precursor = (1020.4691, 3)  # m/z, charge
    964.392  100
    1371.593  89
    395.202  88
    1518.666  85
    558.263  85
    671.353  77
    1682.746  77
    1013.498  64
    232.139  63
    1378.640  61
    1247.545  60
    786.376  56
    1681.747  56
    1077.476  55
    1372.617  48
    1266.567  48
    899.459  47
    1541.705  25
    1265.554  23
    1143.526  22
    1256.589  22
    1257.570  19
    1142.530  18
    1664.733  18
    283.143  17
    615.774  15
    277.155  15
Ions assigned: 232.139 [y2 +GR]; 395.202 [y3 +Y]; 558.263 [y4 +Y]; 671.353 [y5 +L]; 786.376 [y6 +D]; 899.459 [y7 +L]; 1013.498 [y8 +N]; 1142.530 [y9 +E]; 1256.589 [y10 +N]; 1371.593 [y11 +D]; 1518.666 [y12 +F]; 1681.747 [y13 +Y]; 964.392 [b8]; 1077.476 [b9 +I]; 1265.554 [b11 +TS]; 1378.640 [b12 +I]; 1541.705 [b13 +Y]; 1664.733 [y13-NH3]; 1247.545 [b11-H2O]; 277.155 [int. IY]; 1143.526 [y9 isotope]; 1682.746 [y13 isotope]
Rank 1: EFEREDSAITSIYFDNENLDLYYGR (secure, 99%)
PTMs: none | Molecular formula: C136H195N33O48 | Share of listed intensity explained: 89% | Species: Saccharomyces cerevisiae | Observed mass: 3058.385 Da | Order not fixed by the main ion series: E1-A8, T10-S11, G24-R25

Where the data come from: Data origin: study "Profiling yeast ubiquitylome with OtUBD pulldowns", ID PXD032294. Biological source: Saccharomyces cerevisiae. Sample conditions: material: whole cell lysate, affinity pulldown eluate; medium: YPD; time: mid-exponential phase. Enzyme: trypsin. The peptides were measured on Q Exactive.